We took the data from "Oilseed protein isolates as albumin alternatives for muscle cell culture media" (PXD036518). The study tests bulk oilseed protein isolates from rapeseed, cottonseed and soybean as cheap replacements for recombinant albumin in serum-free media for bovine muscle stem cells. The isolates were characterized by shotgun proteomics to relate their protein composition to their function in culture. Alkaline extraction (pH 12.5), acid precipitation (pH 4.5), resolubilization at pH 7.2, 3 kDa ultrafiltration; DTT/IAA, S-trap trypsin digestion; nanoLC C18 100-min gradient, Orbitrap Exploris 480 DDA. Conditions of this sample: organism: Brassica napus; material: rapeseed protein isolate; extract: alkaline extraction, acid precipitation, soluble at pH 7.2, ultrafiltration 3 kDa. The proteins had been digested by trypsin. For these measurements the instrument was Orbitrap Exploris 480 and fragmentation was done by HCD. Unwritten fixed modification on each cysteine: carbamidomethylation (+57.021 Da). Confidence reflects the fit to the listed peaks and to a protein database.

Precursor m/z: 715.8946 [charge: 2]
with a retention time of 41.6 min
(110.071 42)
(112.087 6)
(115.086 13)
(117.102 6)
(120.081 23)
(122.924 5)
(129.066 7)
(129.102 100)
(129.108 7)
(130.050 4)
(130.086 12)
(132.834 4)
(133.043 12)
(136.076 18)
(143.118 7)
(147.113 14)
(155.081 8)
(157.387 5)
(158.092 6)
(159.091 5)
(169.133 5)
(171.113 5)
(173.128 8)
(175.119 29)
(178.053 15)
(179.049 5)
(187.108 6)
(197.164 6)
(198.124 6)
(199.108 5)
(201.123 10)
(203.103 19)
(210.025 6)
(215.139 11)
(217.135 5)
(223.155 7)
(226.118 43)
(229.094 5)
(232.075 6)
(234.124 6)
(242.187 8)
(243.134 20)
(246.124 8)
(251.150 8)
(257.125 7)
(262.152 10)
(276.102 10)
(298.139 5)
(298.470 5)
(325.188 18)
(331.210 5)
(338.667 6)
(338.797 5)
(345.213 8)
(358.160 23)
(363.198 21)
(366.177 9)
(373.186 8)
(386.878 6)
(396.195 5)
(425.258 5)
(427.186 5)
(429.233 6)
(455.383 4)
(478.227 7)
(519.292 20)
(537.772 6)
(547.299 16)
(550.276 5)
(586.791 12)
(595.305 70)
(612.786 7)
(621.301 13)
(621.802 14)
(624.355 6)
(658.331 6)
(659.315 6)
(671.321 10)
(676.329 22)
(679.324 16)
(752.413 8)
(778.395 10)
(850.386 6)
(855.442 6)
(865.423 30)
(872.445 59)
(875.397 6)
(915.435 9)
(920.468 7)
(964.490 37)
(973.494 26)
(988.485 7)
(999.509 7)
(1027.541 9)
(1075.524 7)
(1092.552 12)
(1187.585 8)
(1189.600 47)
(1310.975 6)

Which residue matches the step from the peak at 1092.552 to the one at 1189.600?
The separation is 97.048, consistent with proline (P) at residue mass 97.053.

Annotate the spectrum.
147.113 y1 +K; 519.292 y4 +PFQ; 679.324 y5 +C; 778.395 y6 +V; 865.423 y7 +S; 964.490 y8 +V; 1092.552 y9 +Q; 1189.600 y10 +P; 595.305 y10²⁺; 242.187 b2 +KI; 129.102 y1-H2O; 130.086 y1-NH3; 1075.524 y9-NH3; 537.772 y9-H2O²⁺; 586.791 y10-NH3²⁺; 325.188 int(PQV); 373.186 int(PFQ); 671.321 int(PQVSVC); 120.081 immonium F; 133.043 immonium C(cam)

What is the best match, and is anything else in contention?
KIPQVSVCPFQK (99%)

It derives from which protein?
Napin-B (NAPB, P27740, Brassica napus), residues 160 to 171.